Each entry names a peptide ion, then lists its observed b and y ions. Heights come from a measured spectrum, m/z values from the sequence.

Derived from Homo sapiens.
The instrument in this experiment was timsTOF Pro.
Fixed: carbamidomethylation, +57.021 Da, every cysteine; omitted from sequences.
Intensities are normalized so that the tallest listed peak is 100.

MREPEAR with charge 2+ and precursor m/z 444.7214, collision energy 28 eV
246.156 100 y2
288.149 30 b2
417.191 44 b3
472.251 78 y4
514.244 53 b4
601.294 44 y5
643.287 37 b5
714.324 54 b6
757.395 44 y6

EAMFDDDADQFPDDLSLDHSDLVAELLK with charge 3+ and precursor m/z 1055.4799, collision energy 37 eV
332.127 40 b3
479.196 17 b4
562.819 67 y10^2
709.250 19 b6
720.391 43 y13^2
776.933 100 y14^2
824.277 18 b7
834.446 32 y15^2
895.314 17 b8
940.486 21 y17^2
1014.020 53 y18^2
1078.050 9 y19^2
1135.563 30 y20^2
1138.399 38 b10
1171.082 28 y21^2
1286.109 53 y23^2
1343.622 34 y24^2
1417.156 35 y25^2

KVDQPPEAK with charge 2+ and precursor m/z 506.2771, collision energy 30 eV
218.150 58 y2
343.198 53 b3
347.193 8 y3
444.245 64 y4
471.256 85 b4
541.298 100 y5
568.309 58 b5
665.362 9 b6
669.357 21 y6
784.384 42 y7
794.404 29 b7
865.441 57 b8
883.452 48 y8

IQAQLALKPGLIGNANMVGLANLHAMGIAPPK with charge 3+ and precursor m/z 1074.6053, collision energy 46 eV
242.150 71 b2
244.166 31 y2
313.187 62 b3
341.218 93 y3
412.255 28 y4
441.246 64 b4
461.252 16 y9^2
554.330 12 b5
574.816 37 y11^2
582.361 11 y6
610.334 40 y12^2
623.898 98 b12^2
625.367 61 b6
666.876 11 y13^2
695.387 61 y14^2
709.430 11 b14^2
713.401 15 y7
738.451 66 b7
744.921 54 y15^2
744.948 13 b15^2
784.439 25 y8
801.970 26 b16^2
866.546 30 b8
867.463 52 y17^2
867.490 100 b17^2
917.024 42 b18^2
921.497 12 y9
945.535 55 b19^2
988.514 29 y20^2
1002.077 35 b20^2
1037.596 29 b21^2
1045.056 47 y21^2
1130.109 12 y23^2
1151.159 29 b23^2
1178.635 12 y24^2
1219.689 24 b24^2
1242.682 48 y25^2
1246.788 73 b12
1255.207 48 b25^2
1389.767 51 y14
1417.853 12 b14
1441.299 85 b29^2
1455.314 12 y29^2
1488.836 22 y15

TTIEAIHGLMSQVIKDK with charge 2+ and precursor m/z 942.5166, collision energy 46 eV
262.140 46 y2
316.187 100 b3
390.235 27 y3
445.229 34 b4
503.319 63 y4
516.266 79 b5
629.350 11 b6
766.409 55 b7
936.515 28 b9
1061.602 16 y9
1118.624 17 y10
1494.798 82 b14

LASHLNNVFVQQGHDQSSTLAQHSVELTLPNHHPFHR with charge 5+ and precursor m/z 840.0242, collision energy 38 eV
278.653 60 y4^2
312.178 50 y2
347.183 43 y5^2
375.698 43 b7^2
409.219 100 b4
425.233 22 b8^2
498.767 45 b9^2
521.260 76 y8^2
522.303 38 b5
548.301 59 b10^2
556.299 75 y4
628.326 44 y10^2
636.346 19 b6
676.359 57 b12^2
684.868 35 y11^2
693.358 40 y5
704.870 21 b13^2
749.389 28 y12^2
750.389 9 b7
773.400 71 b14^2
798.923 23 y13^2
830.417 66 y6
830.913 46 b15^2
842.439 62 y14^2
849.458 45 b8
894.942 88 b16^2
910.969 66 y15^2
938.458 20 b17^2
944.460 18 y7
974.998 55 y16^2
996.526 48 b9
1010.517 43 y17^2
1032.498 42 b19^2
1041.513 22 y8
1067.059 10 y18^2
1095.595 31 b10
1124.559 60 b21^2
1154.597 9 y9
1188.588 21 b22^2

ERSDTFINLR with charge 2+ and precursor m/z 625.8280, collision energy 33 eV
286.151 43 b2
288.203 45 y2
402.246 29 y3
488.210 71 b4
515.330 35 y4
589.258 28 b5
662.398 61 y5
736.326 100 b6
763.446 72 y6
849.410 36 b7
878.473 39 y7
963.453 7 b8
965.505 66 y8
1076.537 19 b9